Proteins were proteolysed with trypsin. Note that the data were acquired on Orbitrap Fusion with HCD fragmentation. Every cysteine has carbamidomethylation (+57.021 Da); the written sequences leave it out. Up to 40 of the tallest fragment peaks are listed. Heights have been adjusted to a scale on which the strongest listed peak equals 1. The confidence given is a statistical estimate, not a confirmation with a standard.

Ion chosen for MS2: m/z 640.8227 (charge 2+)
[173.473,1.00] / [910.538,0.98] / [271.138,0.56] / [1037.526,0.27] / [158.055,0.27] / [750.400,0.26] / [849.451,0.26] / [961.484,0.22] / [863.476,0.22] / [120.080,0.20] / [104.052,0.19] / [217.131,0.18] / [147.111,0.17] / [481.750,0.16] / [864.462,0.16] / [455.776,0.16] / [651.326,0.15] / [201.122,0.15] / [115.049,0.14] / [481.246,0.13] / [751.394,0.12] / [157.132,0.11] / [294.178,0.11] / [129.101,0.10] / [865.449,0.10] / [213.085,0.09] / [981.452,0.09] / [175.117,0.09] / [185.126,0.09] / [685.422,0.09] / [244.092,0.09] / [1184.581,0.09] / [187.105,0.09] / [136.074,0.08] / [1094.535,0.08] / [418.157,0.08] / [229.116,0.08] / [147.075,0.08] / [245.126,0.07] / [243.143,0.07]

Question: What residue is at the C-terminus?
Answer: It is lysine (K).

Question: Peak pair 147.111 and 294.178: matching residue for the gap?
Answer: The observed gap, 147.067, agrees with the residue mass of phenylalanine (F), 147.068.

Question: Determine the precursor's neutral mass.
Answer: 1279.631 Da, i.e. (m/z − 1.00728) × 2.

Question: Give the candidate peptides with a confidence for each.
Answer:
#1 SSNELVEDLFK (prob. 99%)

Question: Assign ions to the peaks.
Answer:
147.111	y1
294.178	y2
651.326	y5
750.400	y6
863.476	y7
418.157	b4
129.101	y1-H2O
147.075	a2
120.080	imm F

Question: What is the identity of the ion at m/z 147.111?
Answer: m/z 147.111 is y1: the last residue (K), charge 1+.

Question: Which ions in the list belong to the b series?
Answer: b4.

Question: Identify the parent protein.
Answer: NSFL1 cofactor p47 (H4Q32_015860, A0ABQ8LHI7), residues 113 to 123; number of other genes with the same peptide: 1.